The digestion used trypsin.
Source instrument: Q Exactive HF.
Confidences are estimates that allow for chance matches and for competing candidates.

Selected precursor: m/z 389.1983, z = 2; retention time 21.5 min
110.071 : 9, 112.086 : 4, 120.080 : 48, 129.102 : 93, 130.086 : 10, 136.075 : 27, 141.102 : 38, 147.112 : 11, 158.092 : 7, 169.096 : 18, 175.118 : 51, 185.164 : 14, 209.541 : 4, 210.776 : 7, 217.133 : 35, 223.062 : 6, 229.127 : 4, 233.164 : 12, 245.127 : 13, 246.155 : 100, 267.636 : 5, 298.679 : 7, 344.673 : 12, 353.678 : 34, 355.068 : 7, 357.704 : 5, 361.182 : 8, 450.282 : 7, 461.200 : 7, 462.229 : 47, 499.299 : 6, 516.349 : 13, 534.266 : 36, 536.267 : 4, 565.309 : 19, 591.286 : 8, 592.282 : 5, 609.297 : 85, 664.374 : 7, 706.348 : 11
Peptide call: APFTDAR, 99%
Modifications: none; Chemical formula: C34H52N10O11; Error: +0.4 ppm; Share of listed intensity explained: 63%; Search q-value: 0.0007; Observed mass: 776.382 Da; Residues whose order the peaks leave open: none
Peak identities:
y2: 246.155
y5: 609.297
y1: 175.118
imm. F: 120.080
y4: 462.229
a2: 141.102
int. PF-CO: 217.133
y6²⁺: 353.678
b2: 169.096
int. PF: 245.127
y6-H2O²⁺: 344.673
y6: 706.348
y5-H2O: 591.286
y3: 361.182
y1-NH3: 158.092
int. PFTD: 461.200
y2-NH3: 229.127
imm. R-NH3: 112.086